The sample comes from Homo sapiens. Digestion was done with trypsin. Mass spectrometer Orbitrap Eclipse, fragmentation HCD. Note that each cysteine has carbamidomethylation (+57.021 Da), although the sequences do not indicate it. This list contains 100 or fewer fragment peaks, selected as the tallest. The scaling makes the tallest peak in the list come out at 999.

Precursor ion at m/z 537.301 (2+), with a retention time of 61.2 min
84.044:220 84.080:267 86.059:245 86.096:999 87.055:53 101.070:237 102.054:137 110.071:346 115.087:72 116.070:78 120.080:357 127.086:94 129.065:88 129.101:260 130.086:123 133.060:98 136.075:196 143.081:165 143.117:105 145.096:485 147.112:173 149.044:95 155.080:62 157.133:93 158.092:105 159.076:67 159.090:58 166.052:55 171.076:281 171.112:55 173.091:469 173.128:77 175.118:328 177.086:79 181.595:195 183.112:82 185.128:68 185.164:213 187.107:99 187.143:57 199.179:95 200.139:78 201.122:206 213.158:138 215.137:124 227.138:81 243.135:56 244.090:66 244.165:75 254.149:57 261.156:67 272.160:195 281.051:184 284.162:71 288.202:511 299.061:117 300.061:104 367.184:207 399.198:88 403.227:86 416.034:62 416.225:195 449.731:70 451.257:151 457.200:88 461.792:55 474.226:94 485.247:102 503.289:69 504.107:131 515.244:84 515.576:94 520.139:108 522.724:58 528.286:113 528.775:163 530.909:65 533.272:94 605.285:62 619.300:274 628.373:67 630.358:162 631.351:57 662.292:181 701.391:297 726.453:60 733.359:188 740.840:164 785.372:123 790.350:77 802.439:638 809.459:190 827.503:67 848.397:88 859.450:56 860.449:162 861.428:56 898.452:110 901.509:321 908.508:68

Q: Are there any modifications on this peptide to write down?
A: The answer is no.

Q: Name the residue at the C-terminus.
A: That is arginine (R).

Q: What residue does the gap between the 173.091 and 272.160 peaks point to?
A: The observed gap, 99.069, agrees with the residue mass of valine (V), 99.068.

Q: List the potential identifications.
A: TAVTANLDIR, probability 99%

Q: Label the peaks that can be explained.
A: 86.096 = L/I immonium; 802.439 = y7+; 288.202 = y2+; 145.096 = a2+; 173.091 = b2+; 175.118 = y1+; 901.509 = y8+; 701.391 = y6+; 272.160 = b3+; 630.358 = y5+; 451.257 = y8++; 158.092 = y1-NH3+; 403.227 = y3+; 244.165 = a3+; 155.080 = b2-H2O+; 254.149 = b3-H2O+; 87.055 = N immonium

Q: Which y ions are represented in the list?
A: y1, y2, y3, y5, y6, y7 and y8.

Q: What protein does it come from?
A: Neural cell adhesion molecule L1-like protein (CHL1, O00533), residues 503 to 512.

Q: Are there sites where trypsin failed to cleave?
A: Count: 0.

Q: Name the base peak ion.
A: m/z: 86.096 | Ion: L/I immonium | Description: the immonium ion of leucine or isoleucine